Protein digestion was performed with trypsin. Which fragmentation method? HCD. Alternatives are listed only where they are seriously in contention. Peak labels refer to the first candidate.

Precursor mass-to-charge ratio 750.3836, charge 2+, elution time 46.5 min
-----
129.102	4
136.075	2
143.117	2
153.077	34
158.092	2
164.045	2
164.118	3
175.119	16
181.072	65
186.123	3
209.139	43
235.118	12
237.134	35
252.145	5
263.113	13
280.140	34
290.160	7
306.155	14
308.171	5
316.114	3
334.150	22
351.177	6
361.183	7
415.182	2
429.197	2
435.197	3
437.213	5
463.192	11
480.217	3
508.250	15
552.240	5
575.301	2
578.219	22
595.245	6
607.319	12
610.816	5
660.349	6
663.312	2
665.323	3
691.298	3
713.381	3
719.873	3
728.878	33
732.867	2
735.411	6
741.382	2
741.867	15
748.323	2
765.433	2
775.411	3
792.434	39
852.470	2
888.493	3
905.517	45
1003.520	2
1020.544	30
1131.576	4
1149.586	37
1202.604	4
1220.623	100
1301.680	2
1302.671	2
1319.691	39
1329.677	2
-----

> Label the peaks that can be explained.
175.119 [y1], 361.183 [y3], 508.250 [y4], 607.319 [y5], 735.411 [y6], 792.434 [y7], 905.517 [y8], 1020.544 [y9], 1149.586 [y10], 575.301 [y10^2], 1220.623 [y11], 610.816 [y11^2], 1319.691 [y12], 660.349 [y12^2], 181.072 [b1], 280.140 [b2], 351.177 [b3], 480.217 [b4], 595.245 [b5], 158.092 [y1-NH3], 775.411 [y7-NH3], 888.493 [y8-NH3], 1003.520 [y9-NH3], 1131.576 [y10-H2O], 1202.604 [y11-H2O], 1301.680 [y12-H2O], 1302.671 [y12-NH3], 153.077 [a1], 252.145 [a2], 741.382 [prec-H2O^2], 741.867 [prec-NH3^2], 186.123 [internal GK], 316.114 [internal AED], 415.182 [internal VAED], 429.197 [internal AEDL]

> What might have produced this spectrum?
[Carbamyl]-HVAEDLGKVFGER (99%)